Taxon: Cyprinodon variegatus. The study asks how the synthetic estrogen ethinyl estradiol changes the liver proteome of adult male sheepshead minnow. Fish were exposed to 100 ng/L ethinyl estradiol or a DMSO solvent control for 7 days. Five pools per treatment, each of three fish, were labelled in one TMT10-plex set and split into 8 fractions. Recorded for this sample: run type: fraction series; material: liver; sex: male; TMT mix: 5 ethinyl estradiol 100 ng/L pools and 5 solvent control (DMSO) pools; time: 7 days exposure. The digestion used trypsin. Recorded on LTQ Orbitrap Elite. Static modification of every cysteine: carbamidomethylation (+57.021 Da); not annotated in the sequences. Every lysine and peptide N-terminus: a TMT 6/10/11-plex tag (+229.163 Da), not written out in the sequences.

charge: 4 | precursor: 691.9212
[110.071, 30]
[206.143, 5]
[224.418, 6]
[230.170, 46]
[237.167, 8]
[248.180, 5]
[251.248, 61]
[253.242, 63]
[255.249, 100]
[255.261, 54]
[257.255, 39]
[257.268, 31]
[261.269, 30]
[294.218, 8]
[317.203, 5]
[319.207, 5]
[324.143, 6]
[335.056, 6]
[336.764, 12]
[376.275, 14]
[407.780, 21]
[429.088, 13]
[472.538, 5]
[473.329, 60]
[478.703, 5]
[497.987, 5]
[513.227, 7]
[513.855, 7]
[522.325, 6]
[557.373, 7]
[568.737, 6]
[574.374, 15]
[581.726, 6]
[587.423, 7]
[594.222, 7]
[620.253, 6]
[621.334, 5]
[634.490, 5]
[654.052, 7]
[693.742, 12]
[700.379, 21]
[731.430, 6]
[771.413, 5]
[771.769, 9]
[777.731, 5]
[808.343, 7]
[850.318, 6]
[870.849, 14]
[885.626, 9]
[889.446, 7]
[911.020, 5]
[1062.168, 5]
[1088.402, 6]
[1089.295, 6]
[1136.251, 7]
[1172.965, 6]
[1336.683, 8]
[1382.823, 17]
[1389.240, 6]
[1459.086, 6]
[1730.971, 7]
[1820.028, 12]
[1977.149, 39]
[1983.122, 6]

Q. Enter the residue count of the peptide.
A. 16 residues.

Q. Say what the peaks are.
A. 376.275 y1, 473.329 y2, 237.167 y2++, 574.374 y3, 587.423 b1, 294.218 b1++, 407.780 b3++, 513.855 b5++, 557.373 b6++, 1977.149 b11, 1382.823 precursor++, 230.170 whole tag

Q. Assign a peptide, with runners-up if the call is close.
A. KLNVISKDEFDTLTPK
Estimated confidence: 99%

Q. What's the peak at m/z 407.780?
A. The identity of the m/z 407.780 peak is b3++: the first 3 residues (KLN), charge 2+.